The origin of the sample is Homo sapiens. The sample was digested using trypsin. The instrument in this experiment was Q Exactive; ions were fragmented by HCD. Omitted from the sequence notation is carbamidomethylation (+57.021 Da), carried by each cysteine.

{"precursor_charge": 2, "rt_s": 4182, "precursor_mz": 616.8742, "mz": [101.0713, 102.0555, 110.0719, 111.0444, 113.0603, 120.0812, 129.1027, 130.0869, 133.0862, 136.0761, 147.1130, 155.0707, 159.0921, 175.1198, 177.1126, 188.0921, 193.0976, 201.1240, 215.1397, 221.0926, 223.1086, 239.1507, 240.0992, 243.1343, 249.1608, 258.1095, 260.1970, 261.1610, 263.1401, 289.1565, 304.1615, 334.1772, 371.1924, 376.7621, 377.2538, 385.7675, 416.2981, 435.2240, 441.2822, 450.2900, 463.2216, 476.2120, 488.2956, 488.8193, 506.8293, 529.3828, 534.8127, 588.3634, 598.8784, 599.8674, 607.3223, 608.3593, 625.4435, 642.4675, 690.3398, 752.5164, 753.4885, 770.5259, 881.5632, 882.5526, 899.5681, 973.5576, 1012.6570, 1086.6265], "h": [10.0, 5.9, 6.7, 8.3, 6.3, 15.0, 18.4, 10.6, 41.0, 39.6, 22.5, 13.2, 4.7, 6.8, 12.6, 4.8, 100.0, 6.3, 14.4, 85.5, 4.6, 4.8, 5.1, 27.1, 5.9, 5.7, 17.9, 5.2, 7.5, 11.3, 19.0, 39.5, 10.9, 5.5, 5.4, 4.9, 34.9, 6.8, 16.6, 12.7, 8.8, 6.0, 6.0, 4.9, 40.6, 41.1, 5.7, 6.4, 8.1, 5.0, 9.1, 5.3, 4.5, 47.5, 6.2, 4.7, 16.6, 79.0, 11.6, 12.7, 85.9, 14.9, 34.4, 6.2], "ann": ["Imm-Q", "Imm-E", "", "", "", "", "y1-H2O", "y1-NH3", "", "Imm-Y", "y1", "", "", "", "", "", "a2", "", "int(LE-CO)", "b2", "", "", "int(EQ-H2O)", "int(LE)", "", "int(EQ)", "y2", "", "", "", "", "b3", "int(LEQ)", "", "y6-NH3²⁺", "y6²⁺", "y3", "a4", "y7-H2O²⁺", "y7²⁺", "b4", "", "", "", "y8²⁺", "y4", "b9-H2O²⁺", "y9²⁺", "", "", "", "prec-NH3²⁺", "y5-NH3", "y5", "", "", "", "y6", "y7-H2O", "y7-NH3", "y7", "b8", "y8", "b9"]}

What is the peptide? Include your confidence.
  GYLEQLLRLK [99%]

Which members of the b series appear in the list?
b2, b3, b4, b8 and b9.

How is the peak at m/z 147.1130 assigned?
mz=147.1130; ion=y1; description=the last residue (K), charge 1+

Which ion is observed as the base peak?
m/z 193.0976 = a2; the first 2 residues (GY), charge 1+, minus CO.

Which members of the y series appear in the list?
y1, y2, y3, y4, y5, y6, y7, y8 and y9.